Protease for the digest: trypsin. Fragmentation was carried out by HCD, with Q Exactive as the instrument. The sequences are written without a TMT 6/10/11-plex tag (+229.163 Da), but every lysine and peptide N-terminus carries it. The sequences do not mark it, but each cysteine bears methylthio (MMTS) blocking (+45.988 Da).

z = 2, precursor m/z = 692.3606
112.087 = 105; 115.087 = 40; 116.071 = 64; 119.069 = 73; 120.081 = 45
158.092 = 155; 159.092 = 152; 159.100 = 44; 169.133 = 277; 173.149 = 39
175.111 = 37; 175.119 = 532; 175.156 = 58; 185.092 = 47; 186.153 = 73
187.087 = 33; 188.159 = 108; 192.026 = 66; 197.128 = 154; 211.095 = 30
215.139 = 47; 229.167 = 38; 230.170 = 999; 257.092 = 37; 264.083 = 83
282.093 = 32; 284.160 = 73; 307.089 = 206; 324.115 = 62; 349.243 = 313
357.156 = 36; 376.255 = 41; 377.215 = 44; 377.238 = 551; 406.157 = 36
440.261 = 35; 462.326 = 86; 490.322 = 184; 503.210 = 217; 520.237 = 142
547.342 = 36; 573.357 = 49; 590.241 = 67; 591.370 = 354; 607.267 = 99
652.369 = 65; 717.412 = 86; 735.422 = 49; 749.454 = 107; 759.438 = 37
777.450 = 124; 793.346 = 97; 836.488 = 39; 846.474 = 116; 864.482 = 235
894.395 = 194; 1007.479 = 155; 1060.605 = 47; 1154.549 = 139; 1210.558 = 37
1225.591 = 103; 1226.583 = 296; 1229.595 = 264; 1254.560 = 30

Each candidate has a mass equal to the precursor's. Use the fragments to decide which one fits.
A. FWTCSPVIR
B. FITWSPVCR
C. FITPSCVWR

Answer: B, FITWSPVCR. The number of matched b and y ions is 3 for A, 13 for B and 7 for C.

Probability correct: 99%
Explained peaks: 112.087 = imm. R-NH3, 120.081 = imm. F, 158.092 = y(1)-NH3, 159.092 = imm. W, 169.133 = int PV-CO, 175.119 = y(1), 185.092 = int SP, 197.128 = int PV, 215.139 = int IT, 230.170 = whole tag, 284.160 = int SPV, 307.089 = y(2)-NH3, 324.115 = y(2), 349.243 = a(1), 377.238 = b(1), 406.157 = y(3)-NH3, 462.326 = a(2), 490.322 = b(2), 503.210 = y(4)-NH3, 520.237 = y(4), 573.357 = b(3)-H2O, 590.241 = y(5)-NH3, 591.370 = b(3), 607.267 = y(5), 749.454 = a(4), 759.438 = b(4)-H2O, 777.450 = b(4), 793.346 = y(6), 836.488 = a(5), 846.474 = b(5)-H2O, 864.482 = b(5), 894.395 = y(7), 1007.479 = y(8), 1060.605 = b(7)